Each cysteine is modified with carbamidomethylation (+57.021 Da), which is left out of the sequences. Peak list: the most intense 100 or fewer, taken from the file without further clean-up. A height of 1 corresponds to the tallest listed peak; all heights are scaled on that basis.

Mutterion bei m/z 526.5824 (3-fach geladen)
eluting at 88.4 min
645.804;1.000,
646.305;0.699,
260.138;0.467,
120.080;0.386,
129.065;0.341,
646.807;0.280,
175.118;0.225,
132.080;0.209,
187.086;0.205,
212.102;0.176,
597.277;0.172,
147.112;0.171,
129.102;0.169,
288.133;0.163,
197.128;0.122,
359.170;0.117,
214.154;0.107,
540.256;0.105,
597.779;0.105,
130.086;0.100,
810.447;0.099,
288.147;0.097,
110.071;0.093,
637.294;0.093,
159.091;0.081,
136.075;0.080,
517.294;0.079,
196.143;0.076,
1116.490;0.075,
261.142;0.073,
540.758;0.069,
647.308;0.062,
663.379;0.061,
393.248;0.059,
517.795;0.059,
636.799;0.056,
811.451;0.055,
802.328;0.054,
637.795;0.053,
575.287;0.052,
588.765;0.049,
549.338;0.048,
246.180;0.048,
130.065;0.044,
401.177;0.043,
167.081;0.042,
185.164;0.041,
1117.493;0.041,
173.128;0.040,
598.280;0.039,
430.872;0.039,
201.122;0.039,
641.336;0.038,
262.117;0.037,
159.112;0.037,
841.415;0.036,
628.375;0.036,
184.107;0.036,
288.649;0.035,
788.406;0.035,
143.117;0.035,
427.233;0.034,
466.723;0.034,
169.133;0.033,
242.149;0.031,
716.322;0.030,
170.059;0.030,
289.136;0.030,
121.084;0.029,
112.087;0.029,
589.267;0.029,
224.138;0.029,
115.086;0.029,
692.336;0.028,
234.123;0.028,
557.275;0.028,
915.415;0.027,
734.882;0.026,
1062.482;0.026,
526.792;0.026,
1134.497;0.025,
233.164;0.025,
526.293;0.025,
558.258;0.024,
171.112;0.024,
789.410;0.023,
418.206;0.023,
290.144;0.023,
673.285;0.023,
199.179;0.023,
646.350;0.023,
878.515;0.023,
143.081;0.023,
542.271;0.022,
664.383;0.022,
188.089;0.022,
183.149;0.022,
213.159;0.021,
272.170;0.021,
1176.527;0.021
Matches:
* TWPNFIEDERDR (99%)
Share of listed intensity explained: 61%
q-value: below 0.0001
Residues the ladder does not order: T1-W2, I6-D8, E9-R10
Peak annotations:
175.118	y1
290.144	y2
575.287	y4
288.147	y4 2+
466.723	y7 2+
540.256	y8 2+
597.277	y9 2+
645.804	y10 2+
430.872	y10 3+
288.133	b2
557.275	y4-H2O
558.258	y4-NH3
673.285	y5-NH3
802.328	y6-NH3
401.177	y6-H2O 2+
915.415	y7-NH3
1062.482	y8-NH3
1176.527	y9-NH3
588.765	y9-NH3 2+
636.799	y10-H2O 2+
637.294	y10-NH3 2+
260.138	a2
184.107	PN-CO internal
212.102	PN internal
234.123	NF-CO internal
262.117	NF internal
359.170	PNF internal
716.322	PNFIED internal
112.087	imm(R-NH3)
120.080	imm(F)
159.091	imm(W)
121.084	imm(F) isotope
261.142	a2 isotope
288.649	y4 2+ isotope
289.136	b2 isotope
540.758	y8 2+ isotope
589.267	y9-NH3 2+ isotope
597.779	y9 2+ isotope
598.280	y9 2+ 2nd isotope
637.795	y10-NH3 2+ isotope
646.305	y10 2+ isotope
646.807	y10 2+ 2nd isotope
647.308	y10 2+ 3rd isotope

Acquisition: The biological material was derived from Sparus aurata. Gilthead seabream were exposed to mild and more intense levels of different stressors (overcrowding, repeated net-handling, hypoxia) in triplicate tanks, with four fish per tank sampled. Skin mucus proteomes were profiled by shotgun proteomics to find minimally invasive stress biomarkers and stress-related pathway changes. Recorded for this sample: material: skin mucus; treatment: hypoxia. Digestion: trypsin. Note that the instrument was Q Exactive.